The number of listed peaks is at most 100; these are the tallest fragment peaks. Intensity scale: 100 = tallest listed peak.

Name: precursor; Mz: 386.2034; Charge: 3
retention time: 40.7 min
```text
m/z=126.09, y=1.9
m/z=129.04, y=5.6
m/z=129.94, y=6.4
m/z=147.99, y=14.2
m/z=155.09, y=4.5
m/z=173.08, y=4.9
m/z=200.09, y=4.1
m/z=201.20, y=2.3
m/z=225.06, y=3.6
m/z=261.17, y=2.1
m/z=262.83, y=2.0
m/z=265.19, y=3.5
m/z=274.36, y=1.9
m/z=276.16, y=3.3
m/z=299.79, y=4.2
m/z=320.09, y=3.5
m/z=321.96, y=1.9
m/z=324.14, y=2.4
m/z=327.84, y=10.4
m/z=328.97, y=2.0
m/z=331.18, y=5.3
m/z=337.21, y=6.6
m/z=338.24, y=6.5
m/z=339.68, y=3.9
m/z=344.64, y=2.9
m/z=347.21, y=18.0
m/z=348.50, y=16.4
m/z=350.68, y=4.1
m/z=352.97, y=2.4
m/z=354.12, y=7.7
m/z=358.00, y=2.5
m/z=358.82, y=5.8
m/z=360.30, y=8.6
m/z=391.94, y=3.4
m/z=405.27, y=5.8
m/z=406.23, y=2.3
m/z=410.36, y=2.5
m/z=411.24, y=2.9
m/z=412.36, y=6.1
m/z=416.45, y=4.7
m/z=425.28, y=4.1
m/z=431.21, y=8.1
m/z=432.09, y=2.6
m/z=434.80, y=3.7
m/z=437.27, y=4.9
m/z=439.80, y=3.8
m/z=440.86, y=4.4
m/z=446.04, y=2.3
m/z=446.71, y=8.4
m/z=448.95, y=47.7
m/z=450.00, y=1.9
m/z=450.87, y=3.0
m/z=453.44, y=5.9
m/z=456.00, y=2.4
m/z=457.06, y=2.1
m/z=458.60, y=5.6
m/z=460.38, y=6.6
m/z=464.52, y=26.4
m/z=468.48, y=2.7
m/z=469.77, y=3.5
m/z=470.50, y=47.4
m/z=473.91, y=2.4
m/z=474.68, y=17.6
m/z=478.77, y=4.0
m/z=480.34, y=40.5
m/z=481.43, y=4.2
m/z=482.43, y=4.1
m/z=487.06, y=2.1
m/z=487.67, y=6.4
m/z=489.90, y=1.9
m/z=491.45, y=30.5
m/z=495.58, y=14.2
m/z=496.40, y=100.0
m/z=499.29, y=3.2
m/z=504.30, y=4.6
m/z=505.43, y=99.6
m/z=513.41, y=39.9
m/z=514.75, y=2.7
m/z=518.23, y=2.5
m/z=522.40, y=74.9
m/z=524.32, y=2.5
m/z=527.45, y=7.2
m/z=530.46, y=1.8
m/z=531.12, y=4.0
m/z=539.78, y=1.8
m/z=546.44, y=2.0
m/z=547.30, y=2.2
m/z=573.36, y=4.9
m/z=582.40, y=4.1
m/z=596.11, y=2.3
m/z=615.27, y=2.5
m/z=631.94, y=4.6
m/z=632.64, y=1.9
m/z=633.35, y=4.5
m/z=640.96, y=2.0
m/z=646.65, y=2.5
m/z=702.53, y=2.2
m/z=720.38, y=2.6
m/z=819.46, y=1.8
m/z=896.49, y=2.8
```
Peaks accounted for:
- y1, 147.99
- y2, 261.17
- y5, 633.35
- y6, 720.38
- y7, 819.46
- y9 2+, 522.40
- y9 3+, 348.50
- b4, 437.27
- b5, 524.32
- b8, 896.49
- b8 2+, 448.95
- b9 2+, 505.43
- y9-H2O 2+, 513.41
- b9-H2O 2+, 496.40
Best candidate: LSHVSSRELE [very high]
Mods: none; Chemical formula: C48H81N15O18; Theoretical neutral mass: 1155.5884 Da; Error: -0.0 ppm; Share of listed intensity explained: 45%; Cleavages seen: 6 of 9; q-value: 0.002; Protein: Protein arg11, mitochondrial (arg11, P31318); Taxon: Schizosaccharomyces pombe; Observed mass: 1155.588 Da

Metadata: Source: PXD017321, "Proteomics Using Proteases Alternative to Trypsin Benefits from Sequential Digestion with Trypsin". The origin of the sample is Schizosaccharomyces pombe OY26. The sample: strain: oy26; material: whole cell lysate; extract: in-gel digest with GluC. Digestion protease: Glu-C. Instrument used: LTQ Orbitrap Elite. Fragmentation used: CID. Fragment masses are of low resolution, good to about 0.5 m/z.